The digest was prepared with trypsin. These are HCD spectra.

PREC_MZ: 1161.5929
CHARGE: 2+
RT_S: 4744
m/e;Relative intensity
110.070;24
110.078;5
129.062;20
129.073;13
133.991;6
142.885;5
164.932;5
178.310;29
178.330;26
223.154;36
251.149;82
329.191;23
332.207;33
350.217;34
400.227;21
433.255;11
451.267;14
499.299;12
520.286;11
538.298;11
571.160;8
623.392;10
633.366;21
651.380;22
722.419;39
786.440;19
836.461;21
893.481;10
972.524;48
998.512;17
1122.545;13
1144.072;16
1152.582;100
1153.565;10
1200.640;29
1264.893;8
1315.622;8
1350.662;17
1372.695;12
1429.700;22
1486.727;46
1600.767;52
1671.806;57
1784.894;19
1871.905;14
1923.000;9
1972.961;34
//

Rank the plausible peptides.
#1 HLVTSLANGGGDLDWSSLVAGPR 99%

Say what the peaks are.
p-H2O^2	1152.582
b2	251.149
y17	1671.806
y16	1600.767
y9	972.524
y15	1486.727
b7	722.419
a2	223.154
b3	350.217
y20	1972.961
b3-H2O	332.207
y11	1200.640
H immonium	110.070
y3	329.191
b6	651.380
y14	1429.700
b6-H2O	633.366
y4	400.227
b8	836.461
y18	1784.894
y8	786.440
b14	1350.662
b4	451.267
y19	1871.905
b12	1122.545
y13	1372.695
y5	499.299
b4-H2O	433.255
b5-H2O	520.286
b5	538.298
b9	893.481

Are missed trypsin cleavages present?
There are none.

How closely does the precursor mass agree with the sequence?
m/z (calc) = 1161.5955; error = -2.2 ppm.